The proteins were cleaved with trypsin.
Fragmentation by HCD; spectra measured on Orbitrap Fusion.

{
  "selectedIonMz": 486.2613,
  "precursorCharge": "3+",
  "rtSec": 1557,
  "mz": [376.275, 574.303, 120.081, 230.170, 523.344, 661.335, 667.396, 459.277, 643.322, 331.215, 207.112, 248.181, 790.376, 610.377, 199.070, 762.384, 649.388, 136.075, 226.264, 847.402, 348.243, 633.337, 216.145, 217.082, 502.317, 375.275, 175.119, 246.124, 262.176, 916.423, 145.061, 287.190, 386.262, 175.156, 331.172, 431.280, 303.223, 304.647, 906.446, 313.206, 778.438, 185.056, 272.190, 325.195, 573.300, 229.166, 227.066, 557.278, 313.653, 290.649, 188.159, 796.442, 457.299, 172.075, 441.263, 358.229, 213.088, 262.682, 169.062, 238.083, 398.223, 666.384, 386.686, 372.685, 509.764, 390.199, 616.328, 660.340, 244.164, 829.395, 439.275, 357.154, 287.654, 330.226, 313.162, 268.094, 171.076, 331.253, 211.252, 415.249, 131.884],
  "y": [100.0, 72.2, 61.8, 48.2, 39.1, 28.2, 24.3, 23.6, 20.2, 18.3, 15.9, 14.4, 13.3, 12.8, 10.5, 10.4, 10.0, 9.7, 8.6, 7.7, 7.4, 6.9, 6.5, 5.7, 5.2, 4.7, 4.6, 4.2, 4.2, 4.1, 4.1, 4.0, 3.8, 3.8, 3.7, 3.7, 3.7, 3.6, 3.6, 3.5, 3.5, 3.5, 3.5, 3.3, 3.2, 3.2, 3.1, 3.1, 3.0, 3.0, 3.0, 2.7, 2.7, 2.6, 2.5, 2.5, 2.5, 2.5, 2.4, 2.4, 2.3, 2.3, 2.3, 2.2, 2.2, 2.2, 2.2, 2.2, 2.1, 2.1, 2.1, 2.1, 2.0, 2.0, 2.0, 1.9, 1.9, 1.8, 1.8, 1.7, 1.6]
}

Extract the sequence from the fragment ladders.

The precursor ion at m/z 486.2613 carries charge 3+, so its neutral mass is 1455.762 Da.

y series, C-terminal residue first, counted from water plus a proton (19.018):
y1 376.275: +357.257 = K(+229.16)
y2 523.344: +147.069 = F
y3 610.377: +87.033 = S
y4 667.396: +57.019 = G
y5 796.442: +129.046 = E
Between the last y ion and the whole peptide (MH+): 660.33 = a gap that this step does not resolve

Start at 1.007 (a proton) and follow the b series from the N-terminus:
b1 331.215: +330.208 = T with the terminal +229.16
b2 459.277: +128.062 = Q
b3 574.303: +115.026 = D
b4 661.335: +87.032 = S
b5 790.376: +129.041 = E
b6 847.402: +57.026 = G
How far from the last b ion to MH+ minus water? 591.36 = a gap that this step does not resolve

The peptide assignment is [+229.1629]-TQDSEGSFK[+229.1629], for which the calculated mass is 1455.761 Da.

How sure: confident, 99%
Assignments: 120.081: immonium F, 145.061: int. GS, 199.070: int. SE-18, 217.082: int. SE, 230.170: whole tag, 262.176: y2^2, 303.223: a1, 325.195: y4-18^2, 331.215: b1, 376.275: y1, 431.280: a2, 441.263: b2-18, 459.277: b2, 523.344: y2, 557.278: b3-17, 574.303: b3, 610.377: y3, 633.337: a4, 643.322: b4-18, 649.388: y4-18, 661.335: b4, 667.396: y4, 762.384: a5, 778.438: y5-18, 790.376: b5, 796.442: y5, 829.395: b6-18, 847.402: b6, 916.423: b7-18